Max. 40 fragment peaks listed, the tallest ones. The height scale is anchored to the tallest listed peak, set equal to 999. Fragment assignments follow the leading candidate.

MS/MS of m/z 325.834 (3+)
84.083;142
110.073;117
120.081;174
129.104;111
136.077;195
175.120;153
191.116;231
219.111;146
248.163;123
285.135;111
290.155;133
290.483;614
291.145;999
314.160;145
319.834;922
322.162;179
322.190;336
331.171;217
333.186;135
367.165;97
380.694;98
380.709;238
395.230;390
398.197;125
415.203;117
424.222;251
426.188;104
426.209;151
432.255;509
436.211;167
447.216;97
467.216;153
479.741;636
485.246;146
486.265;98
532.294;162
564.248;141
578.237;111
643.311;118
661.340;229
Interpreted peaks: {"b5^2": 291.15, "prec-H2O^3": 319.83, "y3": 395.23, "y7^2": 424.22, "y6^2": 380.71, "y5": 661.34, "y5^2": 331.17, "y5-H2O^2": 322.16, "immonium F": 120.08, "y4": 532.29, "b4-H2O": 426.21, "immonium K-NH3": 84.08, "b5-NH3": 564.25, "y2": 248.16, "y5-H2O": 643.31, "immonium H": 110.07, "b7^2": 415.20, "y1-H2O": 129.10}
Best hit: QSVEHFTK
Probability: 0.99
Molecular formula: C43H66N12O14
Calculated mass: 974.4821 Da
Matched intensity: 51%
Backbone bonds with an ion: 7 of 7
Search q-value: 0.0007
Protein: eIF5-mimic protein 2 (BZW1, Q7L1Q6)
Position in protein: 224-231
Organism: Homo sapiens
Precursor neutral mass: 974.480 Da
Stretches of unproven order: none

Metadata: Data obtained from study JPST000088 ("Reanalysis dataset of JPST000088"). The material is from Homo sapiens. Protease for the digest: trypsin. Measurements were performed with TripleTOF 5600 as the instrument.